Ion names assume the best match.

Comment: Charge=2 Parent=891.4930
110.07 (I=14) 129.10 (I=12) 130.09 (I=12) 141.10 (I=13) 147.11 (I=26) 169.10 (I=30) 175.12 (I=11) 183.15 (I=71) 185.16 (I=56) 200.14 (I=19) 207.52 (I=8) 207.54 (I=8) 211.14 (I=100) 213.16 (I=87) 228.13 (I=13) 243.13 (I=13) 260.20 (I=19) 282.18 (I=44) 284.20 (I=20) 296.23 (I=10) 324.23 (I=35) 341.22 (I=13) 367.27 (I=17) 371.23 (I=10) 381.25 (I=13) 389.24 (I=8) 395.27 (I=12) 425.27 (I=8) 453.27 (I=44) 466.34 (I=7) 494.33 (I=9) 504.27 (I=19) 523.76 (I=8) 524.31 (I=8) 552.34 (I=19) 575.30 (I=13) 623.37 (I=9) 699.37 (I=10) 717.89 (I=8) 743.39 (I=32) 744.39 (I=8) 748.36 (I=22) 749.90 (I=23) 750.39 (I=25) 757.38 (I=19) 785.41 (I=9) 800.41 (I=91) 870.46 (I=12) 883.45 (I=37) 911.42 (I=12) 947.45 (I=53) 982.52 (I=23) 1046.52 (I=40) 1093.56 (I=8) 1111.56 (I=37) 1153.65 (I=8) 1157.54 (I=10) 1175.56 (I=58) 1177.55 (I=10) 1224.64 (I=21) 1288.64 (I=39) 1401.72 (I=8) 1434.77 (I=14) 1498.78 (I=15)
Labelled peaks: 147.11 (y(1)) | 260.20 (y(2)) | 389.24 (y(3)) | 504.27 (y(4)) | 575.30 (y(5)) | 743.39 (y(7)) | 800.41 (y(8)) | 947.45 (y(9)) | 1046.52 (y(10)) | 523.76 (y(10)++) | 1175.56 (y(11)) | 1288.64 (y(12)) | 1401.72 (y(13)) | 1498.78 (y(14)) | 749.90 (y(14)++) | 785.41 (y(15)++) | 213.16 (b(2)) | 284.20 (b(3)) | 381.25 (b(4)) | 494.33 (b(5)) | 129.10 (y(1)-H2O) | 130.09 (y(1)-NH3) | 371.23 (y(3)-H2O) | 883.45 (y(9)-CH4SO) | 982.52 (y(10)-CH4SO) | 1111.56 (y(11)-CH4SO) | 1157.54 (y(11)-H2O) | 1224.64 (y(12)-CH4SO) | 717.89 (y(14)-CH4SO++) | 185.16 (a(2)) | 466.34 (a(5)) | 141.10 (int. AP-CO) | 169.10 (int. AP) | 183.15 (int. PL-CO) | 211.14 (int. PL) | 243.13 (int. IE) | 282.18 (int. APL) | 324.23 (int. PLI) | 395.27 (int. APLI) | 453.27 (int. PLIE) | 552.34 (int. PLIEV) | 699.37 (int. PLIEVM[+15.9949]) | 750.39 (y(14)++ M+1)
Putative IDs:
1) LVAPLIEVM[+15.9949]GPAADELK, 99%
Mods: oxidation on M9
Formula: C80H136N18O25S
Calculated monoisotopic mass: 1780.9645 Da
Precursor mass error: +3.9 ppm
Intensity explained: 83%
Bond coverage: 14 of 16
Order not shown by the fragments: L1-V2, P11-A12

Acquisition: Peptides were produced with trypsin as the protease. MS instrument: Q Exactive | fragmentation: HCD.